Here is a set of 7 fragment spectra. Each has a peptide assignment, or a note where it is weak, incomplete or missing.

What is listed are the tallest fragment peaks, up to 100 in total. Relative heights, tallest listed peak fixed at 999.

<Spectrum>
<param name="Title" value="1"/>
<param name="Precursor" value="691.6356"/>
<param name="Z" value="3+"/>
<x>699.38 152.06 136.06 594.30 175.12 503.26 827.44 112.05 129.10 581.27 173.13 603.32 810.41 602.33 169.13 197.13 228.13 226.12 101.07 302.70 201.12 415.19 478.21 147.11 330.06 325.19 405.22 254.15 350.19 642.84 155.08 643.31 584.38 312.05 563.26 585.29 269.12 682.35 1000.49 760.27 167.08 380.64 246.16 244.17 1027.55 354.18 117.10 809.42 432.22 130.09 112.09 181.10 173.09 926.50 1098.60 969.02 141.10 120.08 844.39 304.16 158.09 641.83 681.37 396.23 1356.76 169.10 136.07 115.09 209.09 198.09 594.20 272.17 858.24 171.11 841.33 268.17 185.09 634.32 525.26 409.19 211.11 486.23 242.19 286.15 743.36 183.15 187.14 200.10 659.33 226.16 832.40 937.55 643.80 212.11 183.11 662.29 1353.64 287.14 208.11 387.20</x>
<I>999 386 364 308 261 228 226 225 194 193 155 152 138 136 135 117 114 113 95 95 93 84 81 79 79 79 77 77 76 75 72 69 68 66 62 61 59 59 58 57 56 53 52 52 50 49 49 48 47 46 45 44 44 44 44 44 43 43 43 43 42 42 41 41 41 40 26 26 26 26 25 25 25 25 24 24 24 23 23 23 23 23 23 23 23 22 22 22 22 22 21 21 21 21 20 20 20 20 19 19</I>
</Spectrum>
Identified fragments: 101.07 (imm Q), 112.09 (imm R-NH3), 158.09 (y1-NH3+), 175.12 (y1+), 268.17 (PVA internal), 286.15 (y2-H2O+), 287.14 (y2-NH3+), 304.16 (y2+), 325.19 (VQP internal), 350.19 (y6++), 396.23 (QPVA internal), 405.22 (y7-H2O++), 415.19 (y3-NH3+), 432.22 (y3+), 486.23 (y4-NH3+), 503.26 (y4+), 525.26 (PVAQE internal), 585.29 (y5-NH3+), 594.20 (b6-H3PO4+), 602.33 (y5+), 642.84 (y12++), 681.37 (y6-H2O+), 682.35 (y6-NH3+), 699.38 (y6+), 810.41 (y7-NH3+), 827.44 (y7+), 858.24 (b8-H2O+), 926.50 (y8+), 1027.55 (y9+), 1098.60 (y10+)
First choice: TS[Phospho]AANS[Phospho]PSVATVQPVAQER
ID confidence: 55%
Could also be: T[Phospho]SAANS[Phospho]PSVATVQPVAQER - 20%; TSAANS[Phospho]PS[Phospho]VATVQPVAQER - 5%
Same sequence; the site is what is uncertain.

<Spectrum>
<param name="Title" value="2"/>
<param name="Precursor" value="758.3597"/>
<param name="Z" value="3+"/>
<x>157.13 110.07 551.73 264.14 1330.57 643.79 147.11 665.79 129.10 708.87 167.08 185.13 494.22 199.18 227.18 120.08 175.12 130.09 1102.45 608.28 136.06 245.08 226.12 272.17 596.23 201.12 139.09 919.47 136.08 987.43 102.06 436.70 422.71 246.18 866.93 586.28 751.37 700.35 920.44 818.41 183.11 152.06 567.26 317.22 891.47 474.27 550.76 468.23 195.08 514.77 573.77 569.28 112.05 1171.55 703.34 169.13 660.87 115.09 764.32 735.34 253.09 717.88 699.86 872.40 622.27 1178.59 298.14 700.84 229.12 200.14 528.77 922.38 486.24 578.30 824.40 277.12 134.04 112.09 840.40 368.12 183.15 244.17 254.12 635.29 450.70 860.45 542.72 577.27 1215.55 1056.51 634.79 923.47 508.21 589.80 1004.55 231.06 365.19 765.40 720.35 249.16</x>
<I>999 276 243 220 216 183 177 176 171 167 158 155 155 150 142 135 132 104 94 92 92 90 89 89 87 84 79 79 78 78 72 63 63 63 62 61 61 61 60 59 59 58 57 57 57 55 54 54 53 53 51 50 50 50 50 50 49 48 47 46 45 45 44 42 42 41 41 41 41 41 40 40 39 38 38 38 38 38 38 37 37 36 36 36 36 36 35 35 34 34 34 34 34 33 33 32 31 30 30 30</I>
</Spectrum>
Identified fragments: 110.07 (imm H), 112.09 (imm R-NH3), 136.08 (imm Y), 175.12 (y1+), 249.16 (a2+), 272.17 (y2+), 468.23 (y8-H2O++), 474.27 (y4+), 589.80 (y10++), 703.34 (y6+), 720.35 (y13++), 818.41 (y15++), 840.40 (y7+), 866.93 (y16++), 1178.59 (y10+)
First choice: IYS[Phospho]PPPVSSSPQLHNDTTPR
ID confidence: 75%
Could also be: IY[Phospho]SPPPVSSSPQLHNDTTPR - 15%
Same sequence; the site is what is uncertain.
Organism: Neurospora crassa

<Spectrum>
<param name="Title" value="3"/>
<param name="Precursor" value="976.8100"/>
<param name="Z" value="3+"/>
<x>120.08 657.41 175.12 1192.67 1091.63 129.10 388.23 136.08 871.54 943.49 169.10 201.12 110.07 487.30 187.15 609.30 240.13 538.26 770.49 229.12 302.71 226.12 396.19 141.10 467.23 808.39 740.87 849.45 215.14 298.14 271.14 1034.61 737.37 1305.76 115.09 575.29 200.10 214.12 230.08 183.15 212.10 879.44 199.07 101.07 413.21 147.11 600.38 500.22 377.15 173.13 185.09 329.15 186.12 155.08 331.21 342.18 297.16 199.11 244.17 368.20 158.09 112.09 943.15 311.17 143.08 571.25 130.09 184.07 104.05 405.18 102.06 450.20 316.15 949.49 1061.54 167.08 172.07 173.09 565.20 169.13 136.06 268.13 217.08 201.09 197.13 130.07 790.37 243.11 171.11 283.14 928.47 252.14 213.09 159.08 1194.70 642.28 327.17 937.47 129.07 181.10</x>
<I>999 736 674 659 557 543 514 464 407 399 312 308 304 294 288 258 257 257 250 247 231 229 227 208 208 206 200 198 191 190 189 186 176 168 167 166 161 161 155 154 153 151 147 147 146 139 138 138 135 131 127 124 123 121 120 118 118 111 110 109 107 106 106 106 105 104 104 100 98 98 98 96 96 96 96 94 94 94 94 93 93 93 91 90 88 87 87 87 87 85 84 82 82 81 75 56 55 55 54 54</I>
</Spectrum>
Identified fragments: 101.07 (imm Q), 112.09 (imm R-NH3), 115.09 (AA-CO internal), 120.08 (imm F), 129.07 (AG internal), 136.08 (imm Y), 143.08 (AA internal), 158.09 (y1-NH3+), 159.08 (TG internal), 167.08 (b2-H3PO4+), 171.11 (LG internal), 172.07 (GN internal), 175.12 (y1+), 181.10 (PT-H2O internal), 186.12 (NV-CO internal), 187.15 (IT-CO internal), 197.13 (IT-H2O internal), 199.11 (PT internal), 200.10 (QA internal), 214.12 (NV internal), 215.14 (IT internal), 230.08 (ND internal), 243.11 (AGN internal), 268.13 (b3-H3PO4+), 271.14 (QAA internal), 327.17 (PTQ internal), 329.15 (VND internal), 331.21 (y3+), 342.18 (QAAA internal), 377.15 (NDF internal), 388.23 (y4+), 396.19 (b4-H3PO4+), 467.23 (b5-H3PO4+), 487.30 (y5+), 538.26 (b6-H3PO4+), 565.20 (b5+), 600.38 (y6+), 609.30 (b7-H3PO4+), 657.41 (y7+), 737.37 (b8-H3PO4+), 770.49 (y8+), 808.39 (b9-H3PO4+), 871.54 (y9+), 879.44 (b10-H3PO4+), 1034.61 (y10+), 1091.63 (y11+), 1192.67 (y12+), 1305.76 (y13+)
First choice: S[Phospho]PTQAAAQAAGNVNDFITGYTLGLVGGVR
ID confidence: 70%
Could also be: SPT[Phospho]QAAAQAAGNVNDFITGYTLGLVGGVR - 30%
Same sequence; the site is what is uncertain.
Organism: Neurospora crassa

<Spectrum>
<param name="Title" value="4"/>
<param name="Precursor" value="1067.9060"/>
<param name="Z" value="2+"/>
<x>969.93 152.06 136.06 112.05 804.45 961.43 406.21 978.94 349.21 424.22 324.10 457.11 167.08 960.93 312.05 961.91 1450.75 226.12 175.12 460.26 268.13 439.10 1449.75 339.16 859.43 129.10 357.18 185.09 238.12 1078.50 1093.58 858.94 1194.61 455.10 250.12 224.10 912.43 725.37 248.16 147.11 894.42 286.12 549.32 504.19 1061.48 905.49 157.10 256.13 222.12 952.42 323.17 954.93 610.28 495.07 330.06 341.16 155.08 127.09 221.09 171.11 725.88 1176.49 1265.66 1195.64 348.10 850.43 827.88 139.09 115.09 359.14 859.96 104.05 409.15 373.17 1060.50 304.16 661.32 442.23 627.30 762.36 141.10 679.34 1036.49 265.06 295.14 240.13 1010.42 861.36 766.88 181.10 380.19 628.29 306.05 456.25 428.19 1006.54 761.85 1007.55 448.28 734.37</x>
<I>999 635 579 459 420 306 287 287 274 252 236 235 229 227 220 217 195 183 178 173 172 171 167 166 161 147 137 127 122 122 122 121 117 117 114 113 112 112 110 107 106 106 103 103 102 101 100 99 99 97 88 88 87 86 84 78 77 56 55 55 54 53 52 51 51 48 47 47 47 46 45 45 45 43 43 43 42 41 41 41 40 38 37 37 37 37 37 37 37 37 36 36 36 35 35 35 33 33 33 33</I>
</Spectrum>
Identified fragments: 104.05 (imm M), 127.09 (a2+), 155.08 (b2+), 175.12 (y1+), 286.12 (b3+), 304.16 (y2+), 460.26 (y3+), 504.19 (b5+), 861.36 (b9+), 912.43 (y8-H3PO4+), 1010.42 (y8+), 1176.49 (y10-H3PO4+)
First choice: GPMMSAQSAPS[Phospho]PNGS[Phospho]DRER
ID confidence: 90%
Modified residues: phosphorylation on S11 and phosphorylation on S15 | Backbone bonds with an ion: 8 of 18 | Organism: Neurospora crassa

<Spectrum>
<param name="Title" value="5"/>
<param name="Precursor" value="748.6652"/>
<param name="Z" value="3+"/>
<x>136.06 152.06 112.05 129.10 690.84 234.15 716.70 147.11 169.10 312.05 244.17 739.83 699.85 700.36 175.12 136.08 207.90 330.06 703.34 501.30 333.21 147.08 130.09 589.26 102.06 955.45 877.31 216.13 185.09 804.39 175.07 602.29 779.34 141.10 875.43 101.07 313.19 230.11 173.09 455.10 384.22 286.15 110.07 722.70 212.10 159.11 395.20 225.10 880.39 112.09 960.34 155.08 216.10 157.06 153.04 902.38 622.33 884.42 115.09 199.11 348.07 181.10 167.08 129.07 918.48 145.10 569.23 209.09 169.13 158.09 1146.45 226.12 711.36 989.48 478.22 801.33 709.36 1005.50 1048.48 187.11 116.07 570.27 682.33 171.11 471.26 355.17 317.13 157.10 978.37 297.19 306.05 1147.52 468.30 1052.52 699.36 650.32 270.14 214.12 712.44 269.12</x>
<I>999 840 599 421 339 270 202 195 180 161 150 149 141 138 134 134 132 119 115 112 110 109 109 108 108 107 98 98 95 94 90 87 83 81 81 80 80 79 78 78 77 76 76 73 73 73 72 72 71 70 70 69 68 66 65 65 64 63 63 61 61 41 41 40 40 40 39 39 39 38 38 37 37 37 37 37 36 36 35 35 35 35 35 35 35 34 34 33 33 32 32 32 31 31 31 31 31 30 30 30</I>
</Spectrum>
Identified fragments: 102.06 (imm E), 112.09 (imm R-NH3), 129.10 (y1-H2O+), 130.09 (y1-NH3+), 147.08 (a2+), 147.11 (y1+), 157.06 (b2-H2O+), 157.10 (y3-H3PO4++), 175.07 (b2+), 244.17 (y2+), 313.19 (y3-H3PO4+), 384.22 (y4-H3PO4+), 471.26 (y5-H3PO4+), 478.22 (b9++), 569.23 (y5+), 570.27 (b11-H2O++), 589.26 (b5+), 602.29 (y6-H3PO4+), 682.33 (y14-H3PO4++), 703.34 (y7-H3PO4+), 801.33 (y7+), 804.39 (y8-H3PO4+), 875.43 (y9-H3PO4+), 884.42 (b8+), 902.38 (y8+), 955.45 (b9+), 989.48 (y10-H3PO4+)
First choice: SSEERPPTATTNATTMSAS[Phospho]PK
ID confidence: 95%
Modified residues: phosphorylation on S19 | Backbone bonds with an ion: 9 of 20 | Organism: Neurospora crassa

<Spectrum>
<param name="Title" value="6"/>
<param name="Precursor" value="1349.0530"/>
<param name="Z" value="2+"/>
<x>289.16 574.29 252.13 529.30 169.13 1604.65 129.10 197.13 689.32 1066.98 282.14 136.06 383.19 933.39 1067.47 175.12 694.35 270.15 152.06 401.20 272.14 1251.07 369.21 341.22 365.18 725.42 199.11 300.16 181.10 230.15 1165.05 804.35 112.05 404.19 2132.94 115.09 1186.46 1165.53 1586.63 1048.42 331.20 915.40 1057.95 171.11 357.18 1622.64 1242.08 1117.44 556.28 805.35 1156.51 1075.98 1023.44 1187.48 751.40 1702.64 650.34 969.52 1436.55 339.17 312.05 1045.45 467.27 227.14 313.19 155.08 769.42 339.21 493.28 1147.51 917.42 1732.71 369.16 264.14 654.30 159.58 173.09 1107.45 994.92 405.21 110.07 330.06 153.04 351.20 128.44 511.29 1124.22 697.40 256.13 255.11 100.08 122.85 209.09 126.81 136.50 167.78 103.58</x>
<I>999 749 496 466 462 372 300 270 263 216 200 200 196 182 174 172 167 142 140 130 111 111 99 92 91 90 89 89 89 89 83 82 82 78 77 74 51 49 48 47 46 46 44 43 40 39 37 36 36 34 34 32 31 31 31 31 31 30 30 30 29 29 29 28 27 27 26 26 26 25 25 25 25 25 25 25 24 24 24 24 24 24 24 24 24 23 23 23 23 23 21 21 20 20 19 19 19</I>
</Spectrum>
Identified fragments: 155.08 (b2-H2O+), 173.09 (b2+), 175.12 (y1+), 252.13 (b3-H2O+), 256.13 (PAS internal), 270.15 (b3+), 272.14 (y2-NH3+), 282.14 (PTT-H2O internal), 289.16 (y2+), 300.16 (PTT internal), 313.19 (TTK-H2O internal), 331.20 (TTK internal), 341.22 (a4+), 351.20 (b4-H2O+), 369.21 (b4+), 401.20 (PTTT internal), 404.19 (y3+), 529.30 (PTTTK internal), 556.28 (y5-H2O+), 574.29 (y5+), 650.34 (b7-H2O+), 689.32 (y6+), 751.40 (b8-H2O+), 769.42 (b8+), 804.35 (y7+), 933.39 (y8+), 1048.42 (y9+), 1117.44 (y10-H3PO4+), 1702.64 (y15-H3PO4+)
First choice: ATPVPTTTKPASY[Phospho]SS[Phospho]DEDDGIDNR
ID confidence: 25%
Could also be: ATPVPTTTKPAS[Phospho]YSS[Phospho]DEDDGIDNR - 25%; ATPVPTTTKPASYS[Phospho]S[Phospho]DEDDGIDNR - 15%; ATPVPTTTKPASY[Phospho]S[Phospho]SDEDDGIDNR - 10%
Same sequence; the site is what is uncertain.

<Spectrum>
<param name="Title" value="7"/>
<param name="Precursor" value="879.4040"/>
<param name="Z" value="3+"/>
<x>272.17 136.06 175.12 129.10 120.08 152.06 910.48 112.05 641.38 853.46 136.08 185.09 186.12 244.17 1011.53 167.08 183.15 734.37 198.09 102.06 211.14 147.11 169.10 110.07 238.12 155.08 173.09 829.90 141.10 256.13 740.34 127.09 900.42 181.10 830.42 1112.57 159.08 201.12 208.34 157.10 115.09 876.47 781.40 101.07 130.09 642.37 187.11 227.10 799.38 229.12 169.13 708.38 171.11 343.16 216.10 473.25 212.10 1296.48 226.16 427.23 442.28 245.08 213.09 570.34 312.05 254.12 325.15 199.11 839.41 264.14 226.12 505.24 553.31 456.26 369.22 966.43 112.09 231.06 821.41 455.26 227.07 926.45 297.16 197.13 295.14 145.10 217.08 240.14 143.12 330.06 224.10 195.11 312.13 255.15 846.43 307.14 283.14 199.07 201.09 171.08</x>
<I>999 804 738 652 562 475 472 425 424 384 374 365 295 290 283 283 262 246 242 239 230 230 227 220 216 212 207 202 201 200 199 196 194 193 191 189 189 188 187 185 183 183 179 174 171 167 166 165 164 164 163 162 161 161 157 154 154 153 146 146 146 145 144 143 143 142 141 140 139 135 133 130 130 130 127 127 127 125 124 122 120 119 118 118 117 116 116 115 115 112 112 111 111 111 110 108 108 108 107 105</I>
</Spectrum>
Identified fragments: 101.07 (imm Q), 112.09 (imm R-NH3), 175.12 (y1+), 186.12 (y3++), 198.09 (b3-H2O+), 216.10 (b3+), 238.12 (PSA-H2O internal), 255.15 (y2-NH3+), 256.13 (PSA internal), 272.17 (y2+), 312.13 (b4-H2O+), 343.16 (SPSA internal), 427.23 (y8++), 442.28 (y4+), 553.31 (y5-NH3+), 570.34 (y5+), 641.38 (y6+), 740.34 (b8-H3PO4+), 839.41 (b9-H3PO4+), 853.46 (y8+), 910.48 (y9+), 926.45 (b10-H3PO4+), 1011.53 (y10+), 1112.57 (y11+)
First choice: GGTNPLS[Phospho]MVSPSASSATTGPDAQAVPR
ID confidence: 45%
Could also be: GGTNPLSMVS[Phospho]PSASSATTGPDAQAVPR - 20%; GGTNPLSMVSPSASS[Phospho]ATTGPDAQAVPR - 10%; GGTNPLSMVSPSAS[Phospho]SATTGPDAQAVPR - 10%
Same sequence; the site is what is uncertain.
Organism: Neurospora crassa

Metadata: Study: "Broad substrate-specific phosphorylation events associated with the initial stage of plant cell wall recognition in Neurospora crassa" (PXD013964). The sample was obtained from Neurospora crassa. Digest: trypsin. Instrument = Q Exactive.